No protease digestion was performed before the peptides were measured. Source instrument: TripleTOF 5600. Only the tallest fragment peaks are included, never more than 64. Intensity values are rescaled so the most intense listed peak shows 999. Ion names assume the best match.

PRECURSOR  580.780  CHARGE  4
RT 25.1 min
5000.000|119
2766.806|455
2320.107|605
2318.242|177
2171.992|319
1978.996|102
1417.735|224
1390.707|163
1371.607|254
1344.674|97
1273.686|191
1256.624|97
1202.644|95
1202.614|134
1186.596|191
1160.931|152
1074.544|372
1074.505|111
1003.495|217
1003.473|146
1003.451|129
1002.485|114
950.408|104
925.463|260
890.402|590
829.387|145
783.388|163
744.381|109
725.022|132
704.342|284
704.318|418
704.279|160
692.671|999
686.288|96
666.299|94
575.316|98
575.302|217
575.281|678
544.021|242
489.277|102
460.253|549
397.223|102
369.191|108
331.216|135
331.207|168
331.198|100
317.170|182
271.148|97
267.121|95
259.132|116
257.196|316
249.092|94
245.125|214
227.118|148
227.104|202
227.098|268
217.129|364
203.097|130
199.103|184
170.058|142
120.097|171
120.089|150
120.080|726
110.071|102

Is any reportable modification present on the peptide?
Negative.

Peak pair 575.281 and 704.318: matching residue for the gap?
The separation is 129.037, consistent with glutamate (E) at residue mass 129.043.

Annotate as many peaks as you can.
y3 +GVR = 331.207, y4 +E = 460.253, y5 +D = 575.281, y6 +E = 704.318, y7 +W = 890.402, y8 +L = 1003.495, y9 +A = 1074.505, y10 +K = 1202.614, y11 +A = 1273.686, y15++ = 925.463, y16 +E = 1978.996, y17+++ +P = 692.671, y18+++ +P = 725.022, y18++++ = 544.021, b2 +FP = 245.125, y6-H2O = 686.288, y11-NH3 = 1256.624, b2-H2O = 227.118, a2 = 217.129, prec = 2320.107, internal-PE = 227.104, imm. H = 110.071, imm. F = 120.080

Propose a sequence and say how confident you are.
* FPPEFYEHAKALWEDEGVR, secure